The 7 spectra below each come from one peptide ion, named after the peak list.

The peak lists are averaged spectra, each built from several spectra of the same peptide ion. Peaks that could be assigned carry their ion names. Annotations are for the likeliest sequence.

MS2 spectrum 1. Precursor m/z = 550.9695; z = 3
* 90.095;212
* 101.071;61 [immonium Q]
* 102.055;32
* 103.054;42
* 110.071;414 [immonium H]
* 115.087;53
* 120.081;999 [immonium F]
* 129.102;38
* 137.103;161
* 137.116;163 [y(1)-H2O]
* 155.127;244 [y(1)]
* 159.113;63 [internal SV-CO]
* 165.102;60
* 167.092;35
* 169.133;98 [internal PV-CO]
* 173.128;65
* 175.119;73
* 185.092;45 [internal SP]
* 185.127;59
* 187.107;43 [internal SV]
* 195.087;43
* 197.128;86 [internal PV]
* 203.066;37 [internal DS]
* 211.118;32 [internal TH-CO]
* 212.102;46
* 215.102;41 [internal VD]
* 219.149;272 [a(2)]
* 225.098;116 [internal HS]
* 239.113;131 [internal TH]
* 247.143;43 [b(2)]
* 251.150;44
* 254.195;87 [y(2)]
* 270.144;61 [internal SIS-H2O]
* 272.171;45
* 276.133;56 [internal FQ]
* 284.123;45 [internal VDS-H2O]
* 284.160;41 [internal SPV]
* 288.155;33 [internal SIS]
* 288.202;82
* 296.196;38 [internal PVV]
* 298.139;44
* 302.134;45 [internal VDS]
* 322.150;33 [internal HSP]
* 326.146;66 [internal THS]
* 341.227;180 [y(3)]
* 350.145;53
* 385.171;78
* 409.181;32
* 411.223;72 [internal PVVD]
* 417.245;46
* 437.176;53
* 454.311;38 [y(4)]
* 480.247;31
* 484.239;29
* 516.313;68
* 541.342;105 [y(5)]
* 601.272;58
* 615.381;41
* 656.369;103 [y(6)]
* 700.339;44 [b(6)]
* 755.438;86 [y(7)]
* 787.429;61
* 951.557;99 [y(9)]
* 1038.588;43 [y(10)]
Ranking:
- VFQTHSPVVDSISVK[Label:13C(6)15N(2)] - 0.99
Chemical formula: C68[13C]6H119N17[15N]2O23
Monoisotopic mass: 1649.8868 Da
Intensity explained: 71%
Backbone bonds with an ion: 10 of 14

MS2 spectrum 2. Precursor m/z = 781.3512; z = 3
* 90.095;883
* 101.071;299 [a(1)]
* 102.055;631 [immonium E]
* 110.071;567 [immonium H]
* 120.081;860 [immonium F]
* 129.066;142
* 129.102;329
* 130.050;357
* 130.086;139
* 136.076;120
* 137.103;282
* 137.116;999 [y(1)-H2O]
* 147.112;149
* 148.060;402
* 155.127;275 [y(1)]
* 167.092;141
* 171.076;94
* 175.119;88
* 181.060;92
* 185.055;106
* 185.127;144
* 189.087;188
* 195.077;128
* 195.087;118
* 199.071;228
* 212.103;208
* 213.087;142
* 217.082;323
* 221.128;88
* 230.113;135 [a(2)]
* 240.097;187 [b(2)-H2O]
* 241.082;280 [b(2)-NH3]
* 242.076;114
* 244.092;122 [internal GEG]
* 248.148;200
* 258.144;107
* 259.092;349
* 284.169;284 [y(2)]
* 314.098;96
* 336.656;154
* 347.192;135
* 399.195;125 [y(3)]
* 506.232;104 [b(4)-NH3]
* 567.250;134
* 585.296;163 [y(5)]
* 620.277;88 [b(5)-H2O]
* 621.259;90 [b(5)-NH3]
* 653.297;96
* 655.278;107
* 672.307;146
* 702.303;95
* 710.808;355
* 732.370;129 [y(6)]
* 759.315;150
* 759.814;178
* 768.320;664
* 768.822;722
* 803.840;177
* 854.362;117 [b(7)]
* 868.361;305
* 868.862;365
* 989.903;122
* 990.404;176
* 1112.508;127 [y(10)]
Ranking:
- QEK[Label:13C(6)15N(2)]EDSETFQGEGHFSVDEK[Label:13C(6)15N(2)] - 0.90
Chemical formula: C86[13C]12H144N22[15N]4O40
Monoisotopic mass: 2341.0317 Da
Intensity explained: 36%
Backbone bonds with an ion: 7 of 19

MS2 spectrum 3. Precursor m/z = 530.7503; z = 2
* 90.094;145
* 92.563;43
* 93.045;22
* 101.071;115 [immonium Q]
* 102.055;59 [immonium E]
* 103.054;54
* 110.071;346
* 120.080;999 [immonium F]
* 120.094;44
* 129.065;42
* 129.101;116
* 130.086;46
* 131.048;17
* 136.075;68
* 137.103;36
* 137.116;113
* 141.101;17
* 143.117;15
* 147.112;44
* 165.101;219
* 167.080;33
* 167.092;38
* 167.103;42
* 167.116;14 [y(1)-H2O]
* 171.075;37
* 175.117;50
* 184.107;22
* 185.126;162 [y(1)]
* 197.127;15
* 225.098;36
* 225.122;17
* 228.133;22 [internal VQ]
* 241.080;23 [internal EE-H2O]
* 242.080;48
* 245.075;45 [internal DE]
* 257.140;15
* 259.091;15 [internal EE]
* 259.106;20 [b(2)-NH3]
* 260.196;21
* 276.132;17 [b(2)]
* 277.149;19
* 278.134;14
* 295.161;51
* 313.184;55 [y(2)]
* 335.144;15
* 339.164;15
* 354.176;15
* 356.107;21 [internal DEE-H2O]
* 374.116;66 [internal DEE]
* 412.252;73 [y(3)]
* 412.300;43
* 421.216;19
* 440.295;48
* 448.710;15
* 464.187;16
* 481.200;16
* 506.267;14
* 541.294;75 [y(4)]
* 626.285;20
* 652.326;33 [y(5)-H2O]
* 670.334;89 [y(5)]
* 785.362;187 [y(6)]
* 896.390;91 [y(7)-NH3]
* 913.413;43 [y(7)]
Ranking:
- FQDEEVQR[Label:13C(6)15N(4)] - 0.99
Chemical formula: C38[13C]6H67N9[15N]4O17
Monoisotopic mass: 1059.4861 Da
Intensity explained: 52%
Backbone bonds with an ion: 7 of 7

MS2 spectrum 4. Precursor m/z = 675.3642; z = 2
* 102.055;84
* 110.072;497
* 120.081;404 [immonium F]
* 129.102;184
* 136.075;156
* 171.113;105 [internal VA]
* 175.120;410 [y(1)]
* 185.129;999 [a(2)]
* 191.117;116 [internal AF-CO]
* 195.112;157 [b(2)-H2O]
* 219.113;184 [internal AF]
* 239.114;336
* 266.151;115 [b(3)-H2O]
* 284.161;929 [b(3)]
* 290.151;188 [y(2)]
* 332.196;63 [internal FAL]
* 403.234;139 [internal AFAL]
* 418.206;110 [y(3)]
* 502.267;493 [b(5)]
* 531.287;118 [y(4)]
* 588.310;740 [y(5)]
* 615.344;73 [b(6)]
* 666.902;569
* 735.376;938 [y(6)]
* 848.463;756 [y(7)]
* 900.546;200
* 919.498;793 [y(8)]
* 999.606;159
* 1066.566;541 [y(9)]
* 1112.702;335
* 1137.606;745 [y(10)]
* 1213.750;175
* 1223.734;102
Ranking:
- [Acetyl]-AVAFALFGLQDR - 0.99
Chemical formula: C63H96N16O17
Monoisotopic mass: 1348.7139 Da
Intensity explained: 77%
Backbone bonds with an ion: 10 of 11

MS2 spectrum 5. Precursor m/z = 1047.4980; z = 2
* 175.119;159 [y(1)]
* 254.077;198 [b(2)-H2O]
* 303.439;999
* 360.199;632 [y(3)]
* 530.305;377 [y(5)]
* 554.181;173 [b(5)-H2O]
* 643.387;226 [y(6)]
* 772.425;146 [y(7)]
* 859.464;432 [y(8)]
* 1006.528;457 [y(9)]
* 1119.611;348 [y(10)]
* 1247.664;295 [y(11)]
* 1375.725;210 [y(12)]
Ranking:
- [Acetyl]-DNQDGFQQLFSELGIANR - 0.99
Chemical formula: C90H136N26O32
Monoisotopic mass: 2092.9814 Da
Intensity explained: 79%
Backbone bonds with an ion: 10 of 17

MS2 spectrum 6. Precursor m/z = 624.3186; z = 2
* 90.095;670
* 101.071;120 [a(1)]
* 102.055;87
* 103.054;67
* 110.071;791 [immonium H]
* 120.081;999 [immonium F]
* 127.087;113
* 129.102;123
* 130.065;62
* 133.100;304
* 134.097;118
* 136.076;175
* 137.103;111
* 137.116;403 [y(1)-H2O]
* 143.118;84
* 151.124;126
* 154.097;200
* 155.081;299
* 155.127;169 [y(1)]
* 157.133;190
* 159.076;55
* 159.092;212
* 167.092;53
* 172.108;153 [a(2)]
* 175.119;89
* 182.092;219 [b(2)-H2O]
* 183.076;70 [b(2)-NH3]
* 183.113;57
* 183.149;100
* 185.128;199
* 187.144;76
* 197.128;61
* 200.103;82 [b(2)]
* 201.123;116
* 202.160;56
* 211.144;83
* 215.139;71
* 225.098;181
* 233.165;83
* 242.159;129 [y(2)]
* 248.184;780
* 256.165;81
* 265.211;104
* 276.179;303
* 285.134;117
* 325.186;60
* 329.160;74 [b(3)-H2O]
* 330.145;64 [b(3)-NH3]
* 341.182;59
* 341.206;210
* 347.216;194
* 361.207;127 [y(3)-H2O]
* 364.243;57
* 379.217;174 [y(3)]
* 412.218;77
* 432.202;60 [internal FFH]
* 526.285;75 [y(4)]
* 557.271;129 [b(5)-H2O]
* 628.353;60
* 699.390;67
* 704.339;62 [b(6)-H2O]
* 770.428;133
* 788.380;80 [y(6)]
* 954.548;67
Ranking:
- QAFLDFFHSK[Label:13C(6)15N(2)] - 0.99
Chemical formula: C54[13C]6H82N12[15N]2O15
Monoisotopic mass: 1246.6226 Da
Intensity explained: 38%
Backbone bonds with an ion: 6 of 9

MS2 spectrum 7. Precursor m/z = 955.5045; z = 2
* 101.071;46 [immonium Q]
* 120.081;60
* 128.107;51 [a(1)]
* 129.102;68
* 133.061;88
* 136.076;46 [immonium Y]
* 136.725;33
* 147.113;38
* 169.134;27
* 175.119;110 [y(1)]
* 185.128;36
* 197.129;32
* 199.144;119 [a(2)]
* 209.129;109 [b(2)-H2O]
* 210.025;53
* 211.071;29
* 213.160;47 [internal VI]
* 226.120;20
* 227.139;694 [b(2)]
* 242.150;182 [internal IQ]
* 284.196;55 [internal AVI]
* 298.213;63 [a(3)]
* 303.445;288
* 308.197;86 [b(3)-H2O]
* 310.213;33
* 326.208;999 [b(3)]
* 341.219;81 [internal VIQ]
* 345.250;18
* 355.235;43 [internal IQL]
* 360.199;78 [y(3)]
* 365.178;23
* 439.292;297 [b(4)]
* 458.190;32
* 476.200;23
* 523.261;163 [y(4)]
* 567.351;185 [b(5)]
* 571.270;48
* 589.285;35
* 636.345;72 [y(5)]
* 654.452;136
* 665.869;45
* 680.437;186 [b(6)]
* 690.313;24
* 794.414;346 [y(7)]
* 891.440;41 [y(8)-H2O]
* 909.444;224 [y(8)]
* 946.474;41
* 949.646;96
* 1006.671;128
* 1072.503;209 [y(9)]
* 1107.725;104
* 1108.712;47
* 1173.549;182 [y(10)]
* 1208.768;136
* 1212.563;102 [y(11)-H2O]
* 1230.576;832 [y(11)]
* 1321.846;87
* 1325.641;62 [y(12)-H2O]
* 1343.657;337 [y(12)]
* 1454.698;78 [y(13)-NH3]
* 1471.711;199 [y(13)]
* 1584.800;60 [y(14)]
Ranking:
- [Acetyl]-LAVIQLGTYDGTIYNAR - 0.99
Chemical formula: C86H136N22O27
Monoisotopic mass: 1908.9945 Da
Intensity explained: 78%
Backbone bonds with an ion: 13 of 16

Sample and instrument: The origin of the sample is Escherichia coli. Fragmented by HCD.